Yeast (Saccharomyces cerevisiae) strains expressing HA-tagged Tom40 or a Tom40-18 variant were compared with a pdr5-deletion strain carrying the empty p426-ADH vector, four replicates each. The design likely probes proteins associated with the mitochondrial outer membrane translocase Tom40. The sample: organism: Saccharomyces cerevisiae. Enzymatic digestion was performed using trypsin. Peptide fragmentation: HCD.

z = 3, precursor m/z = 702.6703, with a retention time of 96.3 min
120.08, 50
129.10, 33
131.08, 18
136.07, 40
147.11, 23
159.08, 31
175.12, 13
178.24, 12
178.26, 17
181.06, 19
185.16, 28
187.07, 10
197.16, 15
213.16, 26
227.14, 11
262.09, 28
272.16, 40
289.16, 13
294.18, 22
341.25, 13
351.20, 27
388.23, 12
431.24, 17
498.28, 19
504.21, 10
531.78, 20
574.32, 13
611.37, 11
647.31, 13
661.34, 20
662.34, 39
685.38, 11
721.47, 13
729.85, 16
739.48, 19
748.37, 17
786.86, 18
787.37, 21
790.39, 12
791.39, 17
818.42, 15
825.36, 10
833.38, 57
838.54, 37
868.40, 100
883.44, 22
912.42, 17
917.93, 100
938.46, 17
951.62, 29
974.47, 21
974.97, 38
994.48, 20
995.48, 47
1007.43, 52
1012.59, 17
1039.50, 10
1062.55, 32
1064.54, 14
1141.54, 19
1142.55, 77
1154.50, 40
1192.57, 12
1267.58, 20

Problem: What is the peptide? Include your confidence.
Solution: SAIVYDRDFQYSYFGFK - almost certain

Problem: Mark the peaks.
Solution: y1+ (147.11) | y2+ (294.18) | y3+ (351.20) | y4+ (498.28) | y5+ (661.34) | y6+ (748.37) | y8+ (1039.50) | y12++ (786.86) | y13++ (868.40) | y14++ (917.93) | y15++ (974.47) | b2+ (159.08) | b3+ (272.16) | y1-H2O+ (129.10) | a2+ (131.08) | imm(F) (120.08) | imm(Y) (136.07) | y15++ isotope (974.97)

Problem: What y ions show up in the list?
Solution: y1, y2, y3, y4, y5, y6, y8, y12, y13, y14 and y15.

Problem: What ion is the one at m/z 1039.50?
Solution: The m/z 1039.50 peak is y8+, meaning the last 8 residues (QYSYFGFK), charge 1+.